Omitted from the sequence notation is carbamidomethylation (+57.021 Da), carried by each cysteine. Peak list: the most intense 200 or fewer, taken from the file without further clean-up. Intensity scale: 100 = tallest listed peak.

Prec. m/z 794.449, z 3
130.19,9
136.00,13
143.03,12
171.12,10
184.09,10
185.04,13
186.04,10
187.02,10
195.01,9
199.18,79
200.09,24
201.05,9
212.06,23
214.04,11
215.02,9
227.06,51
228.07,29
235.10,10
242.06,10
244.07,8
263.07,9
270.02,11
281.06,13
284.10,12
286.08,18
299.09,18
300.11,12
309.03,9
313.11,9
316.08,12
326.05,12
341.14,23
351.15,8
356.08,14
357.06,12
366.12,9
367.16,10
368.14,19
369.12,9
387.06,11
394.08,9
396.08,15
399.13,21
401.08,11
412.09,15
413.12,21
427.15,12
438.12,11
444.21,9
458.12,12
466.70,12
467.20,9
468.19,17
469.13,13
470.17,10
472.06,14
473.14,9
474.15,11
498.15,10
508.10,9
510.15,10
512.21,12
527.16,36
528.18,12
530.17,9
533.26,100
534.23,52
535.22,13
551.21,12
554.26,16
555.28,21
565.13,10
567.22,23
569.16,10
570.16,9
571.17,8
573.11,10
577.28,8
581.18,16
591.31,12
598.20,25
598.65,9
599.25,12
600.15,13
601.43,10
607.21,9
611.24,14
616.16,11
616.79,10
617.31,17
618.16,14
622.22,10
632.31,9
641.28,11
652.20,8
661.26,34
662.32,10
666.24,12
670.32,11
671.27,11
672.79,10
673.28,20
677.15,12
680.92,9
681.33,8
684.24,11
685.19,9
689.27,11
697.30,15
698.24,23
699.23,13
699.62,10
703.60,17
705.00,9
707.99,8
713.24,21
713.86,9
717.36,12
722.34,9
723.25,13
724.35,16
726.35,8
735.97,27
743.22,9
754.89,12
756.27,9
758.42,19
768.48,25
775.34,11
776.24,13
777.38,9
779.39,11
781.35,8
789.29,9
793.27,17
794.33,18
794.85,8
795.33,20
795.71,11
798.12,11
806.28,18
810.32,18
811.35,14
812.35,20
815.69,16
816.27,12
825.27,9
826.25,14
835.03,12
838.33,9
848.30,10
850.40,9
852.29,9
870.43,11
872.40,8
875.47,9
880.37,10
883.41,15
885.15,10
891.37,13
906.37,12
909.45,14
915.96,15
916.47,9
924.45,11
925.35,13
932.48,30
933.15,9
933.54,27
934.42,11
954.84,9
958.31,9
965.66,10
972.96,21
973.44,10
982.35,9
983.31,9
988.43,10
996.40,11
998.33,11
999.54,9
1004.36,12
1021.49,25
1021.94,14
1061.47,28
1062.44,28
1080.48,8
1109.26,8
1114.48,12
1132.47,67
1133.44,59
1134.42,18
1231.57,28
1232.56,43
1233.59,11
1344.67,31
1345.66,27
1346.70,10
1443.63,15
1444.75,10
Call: LINPNSLDAVLVAEGTLKPSTTK [firm]
Modified residues: none
Elemental formula: C105H181N27O35
Explained intensity: 21%
Bonds covered: 12 of 22
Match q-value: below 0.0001
Protein: PilT protein-like (Tery_1195, Q116M2)
Location: 140-162
Species: Trichodesmium erythraeum
Neutral mass: 2380.325 Da
Order not fixed by the main ion series: P4-A9, T16-L17, S20-K23
Ions assigned:
533.26	y5
661.26	y6
875.47	y8
932.48	y9
1061.47	y10
1132.47	y11
1231.57	y12
1344.67	y13
672.79	y13^2+
722.34	y14^2+
227.06	b2
341.14	b3
973.44	b19^2+
622.22	b6-17
199.18	a2
313.11	a3
438.12	b4 or y8^2+
662.32	y6 iso1
1133.44	y11 iso1
1345.66	y13 iso1

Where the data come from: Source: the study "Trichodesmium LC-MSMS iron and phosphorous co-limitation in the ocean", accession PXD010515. Sample source (organism): Trichodesmium erythraeum IMS101. Recorded for this sample: strain: IMS101. Enzymatic digestion was performed using trypsin. Run on Orbitrap Fusion. Fragment m/z values are accurate only to about 0.5.